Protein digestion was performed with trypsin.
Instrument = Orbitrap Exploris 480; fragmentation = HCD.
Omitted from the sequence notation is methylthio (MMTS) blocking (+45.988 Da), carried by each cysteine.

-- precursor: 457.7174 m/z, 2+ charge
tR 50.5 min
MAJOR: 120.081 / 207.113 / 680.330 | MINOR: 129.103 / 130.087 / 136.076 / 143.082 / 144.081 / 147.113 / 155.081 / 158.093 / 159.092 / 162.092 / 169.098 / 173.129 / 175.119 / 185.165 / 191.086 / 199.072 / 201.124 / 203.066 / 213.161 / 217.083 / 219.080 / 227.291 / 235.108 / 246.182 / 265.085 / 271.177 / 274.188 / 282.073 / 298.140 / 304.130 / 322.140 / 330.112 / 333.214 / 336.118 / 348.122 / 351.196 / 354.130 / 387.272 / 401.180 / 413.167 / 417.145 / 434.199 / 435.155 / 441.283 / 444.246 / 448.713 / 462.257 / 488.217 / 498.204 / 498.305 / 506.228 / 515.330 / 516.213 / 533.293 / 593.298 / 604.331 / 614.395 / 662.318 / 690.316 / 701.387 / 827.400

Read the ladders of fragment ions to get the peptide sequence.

The 2+ precursor ion, m/z 457.7174, has neutral mass 913.420 Da.

y series, read from the C-terminus, beginning at water plus a proton (19.018):
y1 147.113: +128.095 = K
y2 246.182: +99.069 = V
y3 333.214: +87.032 = S
y4 462.257: +129.043 = E
y5 593.298: +131.041 = M
y6 680.330: +87.032 = S
y7 827.400: +147.070 = F
From the last y ion to the intact peptide (MH+): 87.03 = S

b ladder from the N-terminus, baseline proton = 1.007:
b2 235.108: +234.101 = a mass that would fit A + Y, or F + S, or H + P
b3 322.140: +87.032 = S

The peptide that matches is SFSMESVK, with a calculated mass of 913.422 Da.

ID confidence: 99%
Annotated peaks:
imm. F	120.081
y1-H2O+	129.103
y1-NH3+	130.087
y1+	147.113
SM-CO internal	191.086
ES-H2O internal	199.072
a2+	207.113
ES internal	217.083
SM internal	219.080
b2+	235.108
y2+	246.182
b3-H2O+	304.130
b3+	322.140
SME-H2O internal	330.112
y3+	333.214
SME internal	348.122
SMES internal	435.155
y4-H2O+	444.246
prec-H2O++	448.713
y4+	462.257
y5+	593.298
y6-H2O+	662.318
y6+	680.330
y7+	827.400